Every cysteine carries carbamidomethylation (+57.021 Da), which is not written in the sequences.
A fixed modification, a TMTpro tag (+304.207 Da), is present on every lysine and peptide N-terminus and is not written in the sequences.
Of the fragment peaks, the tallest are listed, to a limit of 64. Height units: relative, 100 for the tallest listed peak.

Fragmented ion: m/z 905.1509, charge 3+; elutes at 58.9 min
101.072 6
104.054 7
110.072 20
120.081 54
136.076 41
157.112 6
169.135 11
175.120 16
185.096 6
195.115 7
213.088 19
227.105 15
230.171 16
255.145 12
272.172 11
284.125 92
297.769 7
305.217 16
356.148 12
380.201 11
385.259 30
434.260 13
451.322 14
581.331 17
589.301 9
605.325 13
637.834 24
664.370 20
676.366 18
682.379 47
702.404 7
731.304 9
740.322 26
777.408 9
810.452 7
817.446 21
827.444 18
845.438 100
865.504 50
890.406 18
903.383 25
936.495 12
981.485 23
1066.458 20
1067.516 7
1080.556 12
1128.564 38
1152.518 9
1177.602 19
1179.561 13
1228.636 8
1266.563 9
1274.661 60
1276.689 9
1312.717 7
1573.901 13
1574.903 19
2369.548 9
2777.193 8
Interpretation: EFTYPADVLVPPVGNYFDLPR (99%)
Mods: only the fixed ones
Chemical formula: C123[13C]7H190N26[15N]2O35
Intensity explained: 58%
Bonds covered: 12 of 20
Protein: HECT domain E3 ubiquitin protein ligase 4 (Hectd4, E9Q2E4)
Residues: 1271-1291
Measured neutral mass: 2712.431 Da
Fragment matches:
- 120.08: imm F
- 136.08: imm Y
- 175.12: y1
- 195.12: int. PP
- 255.15: y2-NH3
- 272.17: y2
- 284.13: int. PAD
- 305.22: cleaved tag
- 385.26: y3
- 434.26: b1
- 581.33: b2
- 589.30: y10++
- 637.83: y11++
- 664.37: b3-H2O
- 682.38: b3
- 817.45: a4
- 845.44: b4
- 981.49: y8
- 1080.56: y9
- 1128.56: b7
- 1177.60: y10
- 1274.66: y11

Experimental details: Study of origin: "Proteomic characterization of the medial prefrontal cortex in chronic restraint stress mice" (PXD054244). Derived from Mus musculus. Protease used: trypsin. Tandem mass spectra were obtained on Orbitrap Fusion Lumos.